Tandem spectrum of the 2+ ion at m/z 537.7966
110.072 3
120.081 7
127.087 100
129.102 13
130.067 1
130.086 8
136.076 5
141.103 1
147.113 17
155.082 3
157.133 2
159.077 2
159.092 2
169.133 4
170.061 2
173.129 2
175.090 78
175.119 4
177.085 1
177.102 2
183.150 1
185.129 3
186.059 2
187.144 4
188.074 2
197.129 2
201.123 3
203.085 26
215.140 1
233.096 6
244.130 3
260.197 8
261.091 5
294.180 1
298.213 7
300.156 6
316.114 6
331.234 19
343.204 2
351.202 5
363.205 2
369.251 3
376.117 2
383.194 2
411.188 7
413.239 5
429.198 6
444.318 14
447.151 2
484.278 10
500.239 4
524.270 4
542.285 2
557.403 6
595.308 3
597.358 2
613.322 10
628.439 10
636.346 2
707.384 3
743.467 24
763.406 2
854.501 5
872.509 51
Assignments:
147.113: y1 +K
260.197: y2 +I
331.234: y3 +A
444.318: y4 +L
557.403: y5 +L
628.439: y6 +A
743.467: y7 +D
872.509: y8 +E
203.085: b2 +AM
447.151: b4 +ED
129.102: y1-H2O
130.086: y1-NH3
854.501: y8-H2O
175.090: a2
157.133: internal AL-CO
185.129: internal AL
233.096: internal ME-CO
261.091: internal ME
298.213: internal ALL
300.156: internal DAL
316.114: internal EDA
369.251: internal ALLA
376.117: internal MED
413.239: internal DALL
429.198: internal EDAL
Proposed peptides:
* AMEDALLAIK (0.99)
Calculated mass: 1073.5791 Da
Mass error: -0.4 ppm
Bonds covered: 8 of 9
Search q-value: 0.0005
Protein: Isocitrate lyase (LOC100833450, I1IX27)
Neutral mass: 1073.579 Da
Order not shown by the fragments: A1-M2

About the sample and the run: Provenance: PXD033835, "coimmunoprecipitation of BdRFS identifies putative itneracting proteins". The sample under study is from Brachypodium distachyon. Recorded for this sample: material: leaf; health: healthy; extract: co-immunoprecipitation eluate, in-gel trypsin digest. Cleaved with trypsin. Mass spectrometer used: Q Exactive HF. Processing: isotope clusters collapsed and converted to charge 1; other peaks left as measured.